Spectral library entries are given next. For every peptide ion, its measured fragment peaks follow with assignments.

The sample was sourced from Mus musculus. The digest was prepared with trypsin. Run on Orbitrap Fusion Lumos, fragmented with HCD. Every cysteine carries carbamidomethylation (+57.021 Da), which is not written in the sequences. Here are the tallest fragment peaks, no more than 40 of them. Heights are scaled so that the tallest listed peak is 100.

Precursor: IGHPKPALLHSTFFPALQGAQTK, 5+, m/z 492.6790
773.932 [100] <b14++>, 700.400 [65] <b13++>, 504.279 [60] <y5>, 120.081 [47] <imm(F)>, 615.313 [37] <y6-NH3>,
691.394 [34] <b13-H2O++>, 632.338 [27] <y6>, 760.435 [20], 308.172 [19] <b3>, 858.482 [18] <b16++ isotope>,
759.934 [17], 603.874 [15], 626.862 [15] <b12++>, 857.973 [15] <b16++>, 506.958 [14],
617.864 [13] <b12-H2O++>, 686.401 [11], 307.669 [11] <y6-H2O++>, 457.935 [10], 129.102 [10] <y1-H2O>,
618.357 [10] <b12-NH3++>, 765.426 [10] <b14-NH3++>, 248.161 [9] <y2>, 110.071 [9] <imm(H)>, 1239.690 [8],
745.423 [8] <y7>, 380.219 [8], 614.327 [8] <y6-H2O>, 447.256 [7] <y4>, 532.817 [7] <b10++>,
257.124 [7] <QGA internal>, 533.326 [7] <b5>, 535.340 [6], 199.181 [6], 359.192 [6] <y3-NH3>,
379.712 [6], 178.237 [6], 603.368 [5], 625.789 [5], 467.603 [5]
Estimated probability: 99%

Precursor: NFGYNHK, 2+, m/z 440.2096
618.302 [100] <y5>, 234.124 [79] <a2>, 120.081 [46] <imm(F)>, 136.076 [28] <imm(Y)>, 775.353 [24],
603.315 [24], 383.190 [23] <y6++>, 388.179 [23], 603.787 [23], 765.369 [17] <y6>,
284.173 [17] <y2>, 249.160 [17], 444.200 [17], 178.231 [16], 129.102 [15] <y1-H2O>,
147.112 [15] <y1>, 175.119 [14], 217.096 [11], 539.829 [11], 421.837 [11],
130.065 [11], 619.294 [11], 431.200 [10] <precursor-H2O++>, 601.274 [10] <y5-NH3>, 262.119 [10] <b2>,
398.216 [9] <y3>, 266.161 [9] <y2-H2O>, 423.185 [9], 757.337 [8], 402.175 [8],
575.271 [8], 130.086 [8] <y1-NH3>, 708.295 [7], 490.212 [7], 604.301 [7],
422.690 [7], 110.071 [7] <imm(H)>, 234.098 [7], 561.284 [7] <y4>, 401.218 [7]
Estimated probability: 99%